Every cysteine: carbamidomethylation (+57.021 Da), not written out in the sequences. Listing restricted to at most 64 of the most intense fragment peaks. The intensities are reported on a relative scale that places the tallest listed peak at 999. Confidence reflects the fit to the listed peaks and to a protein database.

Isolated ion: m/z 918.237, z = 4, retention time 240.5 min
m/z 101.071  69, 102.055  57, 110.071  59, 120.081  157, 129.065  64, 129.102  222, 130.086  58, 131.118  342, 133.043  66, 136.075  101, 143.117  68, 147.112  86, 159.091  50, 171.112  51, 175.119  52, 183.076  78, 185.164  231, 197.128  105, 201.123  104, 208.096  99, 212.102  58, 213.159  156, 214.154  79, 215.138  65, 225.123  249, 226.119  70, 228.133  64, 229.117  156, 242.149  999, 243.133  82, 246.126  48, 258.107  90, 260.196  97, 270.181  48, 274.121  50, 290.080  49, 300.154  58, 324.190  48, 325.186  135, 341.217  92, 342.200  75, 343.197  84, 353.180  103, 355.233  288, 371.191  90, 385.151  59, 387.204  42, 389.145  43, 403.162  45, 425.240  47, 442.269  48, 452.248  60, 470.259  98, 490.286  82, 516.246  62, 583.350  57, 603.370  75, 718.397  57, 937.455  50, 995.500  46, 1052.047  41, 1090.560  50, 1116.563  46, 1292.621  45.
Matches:
* LQLVEAGLVECLLEIVQQKVDSDKEDDITELK 0.90
Formula: C159H269N39O57S | Monoisotopic mass: 3668.9070 Da | Explained intensity: 56% | Bond coverage: 12 of 31 | Source protein: Rap1 GTPase-GDP dissociation stimulator 1 (RAP1GDS1, P52306) | Position in protein: 259-290 | Measured neutral mass: 3668.919 Da | Order not fixed by the main ion series: L1-Q2, V4-L13, V16-D21, S22-D23, K24-D26, T29-E30
Marked peaks:
m/z 101.071  69 immonium Q, 102.055  57 immonium E, 110.071  59 unassigned, 120.081  157 unassigned, 129.065  64 unassigned, 129.102  222 y1-H2O, 130.086  58 y1-NH3, 131.118  342 unassigned, 133.043  66 immonium C(cam), 136.075  101 unassigned, 143.117  68 unassigned, 147.112  86 y1, 159.091  50 unassigned, 171.112  51 unassigned, 175.119  52 unassigned, 183.076  78 unassigned, 185.164  231 unassigned, 197.128  105 unassigned, 201.123  104 unassigned, 208.096  99 unassigned, 212.102  58 unassigned, 213.159  156 unassigned, 214.154  79 a2, 215.138  65 unassigned, 225.123  249 b2-NH3, 226.119  70 unassigned, 228.133  64 unassigned, 229.117  156 unassigned, 242.149  999 b2, 243.133  82 unassigned, 246.126  48 unassigned, 258.107  90 int. EAG, 260.196  97 y2, 270.181  48 int. GLV, 274.121  50 unassigned, 290.080  49 unassigned, 300.154  58 int. VEA, 324.190  48 int. LVE-H2O, 325.186  135 unassigned, 341.217  92 int. QLV, 342.200  75 int. LVE, 343.197  84 int. KVD, 353.180  103 unassigned, 355.233  288 b3, 371.191  90 int. EAGL, 385.151  59 int. ECL-H2O, 387.204  42 int. CLL, 389.145  43 unassigned, 403.162  45 int. ECL, 425.240  47 unassigned, 442.269  48 unassigned, 452.248  60 unassigned, 470.259  98 int. QLVE, 490.286  82 y4, 516.246  62 int. ECLL, 583.350  57 unassigned, 603.370  75 y5, 718.397  57 y6, 937.455  50 y16-NH3++, 995.500  46 y17++, 1052.047  41 y18++, 1090.560  50 y9, 1116.563  46 y19++, 1292.621  45 y11.

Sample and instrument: Sample: Homo sapiens. Conditions of this sample: material: primary fibroblasts; treatment: untreated control; extract: cytoplasmic fraction; method: LC-MS/MS data-dependent, Q Exactive, label-free. Protein cleavage by trypsin. For these spectra the fragmentation method was HCD.